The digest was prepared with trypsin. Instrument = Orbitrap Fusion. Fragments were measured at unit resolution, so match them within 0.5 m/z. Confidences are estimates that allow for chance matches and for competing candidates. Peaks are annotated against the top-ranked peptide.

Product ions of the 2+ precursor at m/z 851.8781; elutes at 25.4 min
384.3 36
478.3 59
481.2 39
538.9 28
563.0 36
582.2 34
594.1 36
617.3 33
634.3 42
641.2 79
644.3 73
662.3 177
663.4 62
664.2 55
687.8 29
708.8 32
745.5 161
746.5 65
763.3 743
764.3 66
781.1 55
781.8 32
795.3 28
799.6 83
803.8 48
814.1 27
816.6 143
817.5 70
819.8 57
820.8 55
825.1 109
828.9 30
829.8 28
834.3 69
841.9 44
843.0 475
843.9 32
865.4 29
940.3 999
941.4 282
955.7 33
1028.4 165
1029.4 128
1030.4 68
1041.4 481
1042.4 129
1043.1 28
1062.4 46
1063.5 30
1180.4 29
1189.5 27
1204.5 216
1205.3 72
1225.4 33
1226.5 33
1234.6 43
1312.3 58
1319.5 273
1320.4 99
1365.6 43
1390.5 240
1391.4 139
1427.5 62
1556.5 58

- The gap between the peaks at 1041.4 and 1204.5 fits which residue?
  It works out to 163.1, which fits tyrosine (Y) (residue mass 163.1).

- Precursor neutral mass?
  1701.742 Da = 2 × (m/z − 1.00728).

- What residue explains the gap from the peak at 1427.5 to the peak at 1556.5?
  Observed 129.0, residue mass 129.0, matched to glutamate (E).

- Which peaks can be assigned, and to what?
    641.2 y5
  940.3 y8
  1041.4 y9
  1204.5 y10
  1319.5 y11
  1390.5 y12
  745.5 y13(2+)
  816.6 y15(2+)
  384.3 b5
  662.3 b7
  763.3 b8
  1062.4 b11
  1225.4 b12
  1427.5 b14
  1556.5 b15
  481.2 b6-18
  644.3 b7-18
  634.3 a7
  843.0 precursor-18(2+)
  663.4 b7 M+1
  764.3 b8 M+1
  941.4 y8 M+1
  1042.4 y9 M+1
  1063.5 b11 M+1
  1205.3 y10 M+1
  1320.4 y11 M+1
  1391.4 y12 M+1

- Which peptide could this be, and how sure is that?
  - AAAVADYTPSDYSDEK, probability 99%